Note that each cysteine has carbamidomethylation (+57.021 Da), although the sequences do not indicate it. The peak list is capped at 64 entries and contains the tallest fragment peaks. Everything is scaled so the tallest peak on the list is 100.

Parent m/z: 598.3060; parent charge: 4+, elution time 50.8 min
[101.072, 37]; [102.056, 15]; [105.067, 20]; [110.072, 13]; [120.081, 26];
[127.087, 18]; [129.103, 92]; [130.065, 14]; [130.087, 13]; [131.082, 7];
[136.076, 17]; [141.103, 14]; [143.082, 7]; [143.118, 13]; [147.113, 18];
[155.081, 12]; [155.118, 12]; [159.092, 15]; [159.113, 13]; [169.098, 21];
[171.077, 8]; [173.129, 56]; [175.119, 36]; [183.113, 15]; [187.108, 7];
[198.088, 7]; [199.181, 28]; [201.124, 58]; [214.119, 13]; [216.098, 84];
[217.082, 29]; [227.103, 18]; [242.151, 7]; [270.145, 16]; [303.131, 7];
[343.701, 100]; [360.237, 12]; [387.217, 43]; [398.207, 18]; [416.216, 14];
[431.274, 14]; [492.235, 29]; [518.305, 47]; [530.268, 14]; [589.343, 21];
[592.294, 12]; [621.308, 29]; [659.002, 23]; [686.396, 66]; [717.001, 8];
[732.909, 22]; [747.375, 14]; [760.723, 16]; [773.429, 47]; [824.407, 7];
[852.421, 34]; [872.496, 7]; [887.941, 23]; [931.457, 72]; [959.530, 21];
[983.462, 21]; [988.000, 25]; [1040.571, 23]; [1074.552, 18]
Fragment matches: 175.119 is y1; 360.237 is y3; 431.274 is y4; 518.305 is y5; 589.343 is y6; 686.396 is y7; 343.701 is y7 2+; 773.429 is y8; 387.217 is y8 2+; 872.496 is y9; 959.530 is y10; 1074.552 is y11; 852.421 is y16 2+; 887.941 is y17 2+; 592.294 is y17 3+; 931.457 is y18 2+; 621.308 is y18 3+; 988.000 is y19 2+; 659.002 is y19 3+; 201.124 is b2; 416.216 is b4; 183.113 is b2-H2O; 270.145 is b3-H2O; 398.207 is b4-H2O; 173.129 is a2; 141.103 is int(PA-CO); 159.113 is int(SV-CO); 169.098 is int(PA); 187.108 is int(SV); 198.088 is int(SQ-H2O); 216.098 is int(SQ); 242.151 is int(QI); 303.131 is int(SSQ); 101.072 is immonium Q; 102.056 is immonium E; 159.092 is immonium W
Interpretation: LSSQISAGEEKWN(deam)SVSPASAGKR
Est. probability: 99%
Modified residues: deamidation on N13; Theoretical neutral mass: 2389.1874 Da; Precursor neutral mass: 2389.195 Da; Residues the ladder does not order: L1-S2, S3-Q4, G8-W12, G21-K22

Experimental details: Sample from Homo sapiens. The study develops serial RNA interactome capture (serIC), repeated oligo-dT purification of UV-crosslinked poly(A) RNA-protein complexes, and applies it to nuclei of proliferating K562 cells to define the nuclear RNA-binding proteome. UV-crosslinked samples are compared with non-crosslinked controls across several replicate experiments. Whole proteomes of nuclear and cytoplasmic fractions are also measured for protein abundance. Sample conditions: strain: K562; material: cytoplasmic fraction; extract: total protein; method: nanoLC-MS/MS Q Exactive Plus, data-dependent. The proteins were cleaved with trypsin. Fragmentation used: HCD.